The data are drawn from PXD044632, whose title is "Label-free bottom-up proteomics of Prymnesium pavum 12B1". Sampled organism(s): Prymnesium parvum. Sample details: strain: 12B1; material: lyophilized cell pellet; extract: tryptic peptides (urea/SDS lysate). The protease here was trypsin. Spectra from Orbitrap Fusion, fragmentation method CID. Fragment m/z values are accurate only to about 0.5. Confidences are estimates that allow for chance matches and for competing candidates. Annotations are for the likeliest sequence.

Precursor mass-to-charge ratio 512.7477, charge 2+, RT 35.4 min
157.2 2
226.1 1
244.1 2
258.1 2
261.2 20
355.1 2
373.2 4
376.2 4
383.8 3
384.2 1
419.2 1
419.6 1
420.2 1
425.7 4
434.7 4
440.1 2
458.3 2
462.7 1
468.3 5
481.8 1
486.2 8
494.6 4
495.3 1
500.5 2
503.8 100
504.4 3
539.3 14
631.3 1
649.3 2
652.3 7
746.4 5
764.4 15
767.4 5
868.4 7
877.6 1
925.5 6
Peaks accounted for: y2 +NK = 261.2, y3 +D = 376.2, y4 +Y = 539.3, y5 +I = 652.3, y6 +D = 767.4, y7 +T = 868.4, y7²⁺ = 434.7, y8 +G = 925.5, b2 +VG = 157.2, b3 +T = 258.1, b4 +D = 373.2, b5 +I = 486.2, b6 +Y = 649.3, b7 +D = 764.4, y7-H2O²⁺ = 425.7, b4-H2O = 355.1, b5-H2O = 468.3, b7-H2O = 746.4, a5 = 458.3, p-H2O²⁺ = 503.8
Match: VGTDIYDNK (near certain)
PTMs: none; Error: -6.3 ppm; Explained intensity: 89%; Bonds covered: 7 of 8; Source protein: Farnesyl pyrophosphate synthase (AB1Y20_001521, A0AB34KC95); Position in protein: 295-303; Protein's organism: Prymnesium parvum; Precursor neutral mass: 1023.481 Da; Residues the ladder does not order: N8-K9